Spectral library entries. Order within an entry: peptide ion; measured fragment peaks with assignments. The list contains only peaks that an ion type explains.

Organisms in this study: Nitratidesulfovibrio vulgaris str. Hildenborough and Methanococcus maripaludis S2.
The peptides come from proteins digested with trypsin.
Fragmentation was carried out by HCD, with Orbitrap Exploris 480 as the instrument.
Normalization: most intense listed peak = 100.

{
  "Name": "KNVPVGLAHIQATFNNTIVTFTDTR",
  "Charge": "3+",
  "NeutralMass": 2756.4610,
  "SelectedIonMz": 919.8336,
  "mzs": [110.0716, 120.0812, 175.1196, 226.1196, 276.1678, 324.2053, 325.1881, 342.2151, 458.7734, 575.3328, 579.3479, 614.8658, 639.3140, 665.3928, 730.4045, 740.3602, 779.4897, 839.4305, 852.9660, 894.4833, 903.4943, 914.1650, 916.5493, 952.5142, 960.0308, 1053.5624, 1167.6036, 1200.1320, 1208.6421, 1281.6439, 1428.7186],
  "intensities": [29, 30, 33, 18, 77, 18, 24, 77, 28, 19, 25, 19, 24, 19, 20, 73, 18, 96, 20, 20, 31, 29, 19, 59, 18, 40, 31, 34, 100, 39, 22],
  "ann": ["imm. H", "imm. F", "y1", "b2-NH3", "y2", "b3-H2O", "b3-NH3", "b3", "b9^2", "internal PVGLAH", "b11^2", "b12^2", "y5", "b13^2", "b14-NH3^2", "y6", "b8", "y7", "b16^2", "b17-H2O^2", "b17^2", "precursor-NH3^3", "b9", "y8", "b18^2", "y9", "y10", "y22-NH3^2", "y22^2", "y11", "y12"]
}
Match confidence: firm, 99%

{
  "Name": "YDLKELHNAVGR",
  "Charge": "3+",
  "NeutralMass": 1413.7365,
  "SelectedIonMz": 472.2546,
  "mzs": [110.0715, 136.0759, 143.1181, 171.1129, 175.1193, 228.1344, 232.1405, 242.1880, 251.1028, 279.0983, 327.1781, 371.2325, 379.5566, 383.7199, 402.2469, 417.8990, 439.2350, 448.2420, 466.5786, 499.2657, 503.7775, 507.2586, 512.2889, 516.2901, 560.3233, 568.8309, 617.3394, 617.8353, 626.3453, 653.3485, 762.4110, 766.4335, 895.4769],
  "intensities": [19, 100, 27, 8, 20, 8, 7, 5, 17, 20, 19, 5, 15, 11, 25, 11, 10, 13, 11, 6, 8, 7, 48, 64, 5, 39, 5, 10, 41, 26, 5, 18, 24],
  "ann": ["imm. H", "imm. Y", "internal AV-CO", "internal AV", "y1", "internal AVG", "y2", "internal LK", "a2", "b2", "y6^2", "internal LKE", "y10^3", "y7^2", "y4", "y11^3", "y8-H2O^2", "y8^2", "precursor-NH3^3", "y5-NH3", "y9-NH3^2", "b8^2", "y9^2", "y5", "y10-NH3^2", "y10^2", "y11-H2O^2", "y11-NH3^2", "y11^2", "y6", "b6", "y7", "y8"]
}
Match confidence: firm, 99%

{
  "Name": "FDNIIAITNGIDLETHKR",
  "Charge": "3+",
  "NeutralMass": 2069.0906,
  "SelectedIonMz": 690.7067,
  "mzs": [120.0811, 157.1340, 175.1194, 185.1289, 200.1400, 228.1352, 235.1084, 263.1035, 298.2132, 349.1515, 377.1466, 462.2368, 490.2310, 541.3224, 591.8152, 633.8303, 634.3284, 642.3409, 670.3734, 698.8819, 725.8872, 734.4001, 782.4337, 783.4515, 790.9456, 898.4770, 1011.5637, 1068.5891, 1182.6321, 1283.6755],
  "intensities": [89, 41, 18, 51, 27, 18, 20, 39, 13, 13, 100, 41, 34, 18, 23, 12, 14, 60, 23, 53, 21, 88, 21, 39, 78, 60, 12, 35, 33, 51],
  "ann": ["imm. F", "internal IA-CO", "y1", "internal IA", "internal NI-CO", "internal NI", "a2", "b2", "internal IIA", "a3", "b3", "a4", "b4", "y4", "y10^2", "y11-NH3^2", "y11-NH3^2 M+1", "y11^2", "y5", "y12^2", "y13-NH3^2", "y13^2", "y14-NH3^2", "y6", "y14^2", "y7", "y8", "y9", "y10", "y11"]
}
Match confidence: firm, 99%

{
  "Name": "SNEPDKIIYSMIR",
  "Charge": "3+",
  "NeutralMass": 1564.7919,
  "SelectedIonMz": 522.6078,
  "mzs": [102.0560, 104.0534, 136.0762, 174.0880, 175.1194, 185.0564, 202.0830, 213.0870, 244.1324, 271.1774, 288.2045, 314.0999, 331.1278, 335.1777, 341.1833, 419.2449, 454.2675, 506.2777, 512.3016, 567.3513, 618.3484, 651.3295, 652.3163, 654.2715, 669.3416, 671.3100, 673.8638, 682.8735, 766.3818, 767.3620, 782.4263, 784.3873, 895.5125, 897.4787],
  "intensities": [3, 4, 27, 5, 13, 12, 30, 4, 6, 4, 6, 6, 8, 3, 21, 12, 13, 54, 5, 5, 17, 5, 4, 5, 100, 8, 16, 3, 7, 15, 44, 33, 21, 8],
  "ann": ["imm. E", "imm. M", "imm. Y", "a2", "y1", "b2-NH3", "b2", "internal PD", "internal DK", "y2-NH3", "y2", "b3-NH3", "b3", "y5^2", "internal PDK", "y3", "internal PDKI", "y4", "y8^2", "internal PDKII", "y10^2", "y5-H2O", "y5-NH3", "b6-NH3", "y5", "b6", "y11-H2O^2", "y11^2", "b7-H2O", "b7-NH3", "y6", "b7", "y7", "b8"]
}
Match confidence: firm, 99%

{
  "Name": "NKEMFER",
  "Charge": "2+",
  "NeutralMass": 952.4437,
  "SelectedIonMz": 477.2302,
  "mzs": [112.0874, 120.0814, 158.0930, 175.1191, 225.1355, 226.1187, 243.1455, 277.1189, 287.1373, 304.1629, 354.1776, 355.1630, 372.1886, 411.6941, 420.2085, 434.2052, 451.2311, 468.2263, 468.7170, 503.2256, 565.2417, 582.2711, 693.3032, 711.3143, 839.4050],
  "intensities": [1, 1, 1, 13, 3, 15, 7, 1, 2, 2, 4, 5, 8, 6, 20, 3, 11, 1, 23, 1, 1, 56, 9, 100, 4],
  "ann": ["imm. R-NH3", "imm. F", "y1-NH3", "y1", "b2-H2O", "b2-NH3", "b2", "internal FE", "y2-NH3", "y2", "b3-H2O", "b3-NH3", "b3", "y6-NH3^2", "y6^2", "y3-NH3", "y3", "precursor-H2O^2", "precursor-NH3^2", "b4", "y4-NH3", "y4", "y5-H2O", "y5", "y6"]
}
Match confidence: firm, 99%